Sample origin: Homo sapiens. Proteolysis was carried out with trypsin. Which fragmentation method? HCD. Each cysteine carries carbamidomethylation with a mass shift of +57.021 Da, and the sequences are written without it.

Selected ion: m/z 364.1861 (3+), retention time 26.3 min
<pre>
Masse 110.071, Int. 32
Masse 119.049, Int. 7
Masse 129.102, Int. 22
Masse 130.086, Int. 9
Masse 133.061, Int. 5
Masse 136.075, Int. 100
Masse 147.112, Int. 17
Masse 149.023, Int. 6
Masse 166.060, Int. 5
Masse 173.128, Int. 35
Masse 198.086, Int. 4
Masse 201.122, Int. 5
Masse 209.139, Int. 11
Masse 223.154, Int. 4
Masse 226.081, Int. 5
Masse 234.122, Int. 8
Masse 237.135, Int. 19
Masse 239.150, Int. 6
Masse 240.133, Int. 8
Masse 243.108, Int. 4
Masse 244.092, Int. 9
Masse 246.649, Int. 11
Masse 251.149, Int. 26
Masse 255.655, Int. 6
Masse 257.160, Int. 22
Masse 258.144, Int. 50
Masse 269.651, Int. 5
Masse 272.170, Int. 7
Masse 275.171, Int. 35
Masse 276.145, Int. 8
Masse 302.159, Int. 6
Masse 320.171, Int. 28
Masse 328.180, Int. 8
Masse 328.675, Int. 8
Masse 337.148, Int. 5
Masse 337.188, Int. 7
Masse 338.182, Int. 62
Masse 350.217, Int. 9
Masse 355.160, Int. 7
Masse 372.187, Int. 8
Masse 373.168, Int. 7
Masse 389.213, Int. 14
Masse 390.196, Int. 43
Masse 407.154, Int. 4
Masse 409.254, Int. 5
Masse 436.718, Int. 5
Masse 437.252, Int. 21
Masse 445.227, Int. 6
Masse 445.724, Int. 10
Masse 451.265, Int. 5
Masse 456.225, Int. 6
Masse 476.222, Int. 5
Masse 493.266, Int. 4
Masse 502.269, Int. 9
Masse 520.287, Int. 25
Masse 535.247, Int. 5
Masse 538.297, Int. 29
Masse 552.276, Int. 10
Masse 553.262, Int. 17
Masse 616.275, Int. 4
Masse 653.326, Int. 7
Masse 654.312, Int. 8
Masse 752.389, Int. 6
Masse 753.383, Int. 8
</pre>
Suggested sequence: SLHVTYN(deam)QK - 90%
Chemical formula: C48H75N13O16 | Theoretical neutral mass: 1089.5455 Da | Backbone bonds with an ion: 8 of 8 | Source protein: Polyprenol dehydrogenase (DHRSX, Q8N5I4) | Position in protein: 302-310 | Organism: Homo sapiens | Order taken from the database: none
Labelled peaks: 110.071 [Imm-H]; 129.102 [y1-H2O+]; 130.086 [y1-NH3+]; 136.075 [Imm-Y]; 147.112 [y1+]; 173.128 [a2+]; 201.122 [b2+]; 209.139 [int HV-CO]; 223.154 [int LH-CO]; 237.135 [int HV]; 244.092 [int N(deam)Q]; 251.149 [int LH]; 257.160 [y2-H2O+]; 258.144 [y2-NH3+]; 269.651 [b5++]; 275.171 [y2+]; 320.171 [b3-H2O+]; 338.182 [b3+]; 350.217 [int LHV]; 372.187 [y3-H2O+]; 373.168 [y3-NH3+]; 390.196 [y3+]; 407.154 [int YN(deam)Q]; 409.254 [a4+]; 436.718 [y7-H2O++]; 437.252 [b4+]; 445.724 [y7++]; 451.265 [int LHVT]; 493.266 [y8-H2O++]; 502.269 [y8++]; 520.287 [b5-H2O+]; 535.247 [y4-H2O+]; 538.297 [b5+]; 553.262 [y4+]; 654.312 [y5+]; 753.383 [y6+]